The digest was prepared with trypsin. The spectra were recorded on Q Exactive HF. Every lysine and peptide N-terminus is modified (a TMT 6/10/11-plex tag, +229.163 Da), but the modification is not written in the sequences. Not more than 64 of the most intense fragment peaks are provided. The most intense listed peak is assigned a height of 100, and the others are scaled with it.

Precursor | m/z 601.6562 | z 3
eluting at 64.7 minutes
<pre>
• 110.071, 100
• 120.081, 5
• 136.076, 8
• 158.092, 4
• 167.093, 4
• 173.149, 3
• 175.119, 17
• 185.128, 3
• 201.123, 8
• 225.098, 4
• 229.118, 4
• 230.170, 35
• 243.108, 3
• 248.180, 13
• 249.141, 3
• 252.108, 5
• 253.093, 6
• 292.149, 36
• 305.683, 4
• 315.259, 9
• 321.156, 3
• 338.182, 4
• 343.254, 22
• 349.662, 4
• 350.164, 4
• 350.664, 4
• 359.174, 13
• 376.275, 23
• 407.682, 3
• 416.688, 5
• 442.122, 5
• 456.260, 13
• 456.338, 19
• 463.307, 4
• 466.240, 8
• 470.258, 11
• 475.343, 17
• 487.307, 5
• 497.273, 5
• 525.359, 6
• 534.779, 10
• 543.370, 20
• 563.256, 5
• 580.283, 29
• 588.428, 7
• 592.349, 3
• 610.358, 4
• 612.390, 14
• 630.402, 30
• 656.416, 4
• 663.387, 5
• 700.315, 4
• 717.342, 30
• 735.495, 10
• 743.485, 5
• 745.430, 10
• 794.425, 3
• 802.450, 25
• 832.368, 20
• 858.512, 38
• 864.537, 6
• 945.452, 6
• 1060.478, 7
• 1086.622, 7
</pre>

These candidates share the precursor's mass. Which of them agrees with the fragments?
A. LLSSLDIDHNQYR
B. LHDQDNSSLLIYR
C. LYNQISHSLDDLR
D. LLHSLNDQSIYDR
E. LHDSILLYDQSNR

LLSSLDIDHNQYR, listed as A. Compare the matched b and y ions: 17 for A, 3 for B, 2 for C, 3 for D and 2 for E.

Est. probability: 0.99
Peak identities: immonium H = 110.071; immonium Y = 136.076; y1-NH3 = 158.092; y1 = 175.119; int LS = 201.123; int DH-CO = 225.098; int LD = 229.118; whole tag = 230.170; int NQ = 243.108; int HN = 252.108; int DH = 253.093; a1 = 315.259; y2-NH3 = 321.156; y2 = 338.182; b1 = 343.254; y5-NH3(2+) = 350.664; y5(2+) = 359.174; y6-H2O(2+) = 407.682; y6(2+) = 416.688; b2 = 456.338; y3 = 466.240; b3-H2O = 525.359; b3 = 543.370; y4-NH3 = 563.256; y4 = 580.283; b4-H2O = 612.390; b4 = 630.402; y5-NH3 = 700.315; y5 = 717.342; b5 = 743.485; y6 = 832.368; b6 = 858.512; y7 = 945.452; y8 = 1060.478; b8 = 1086.622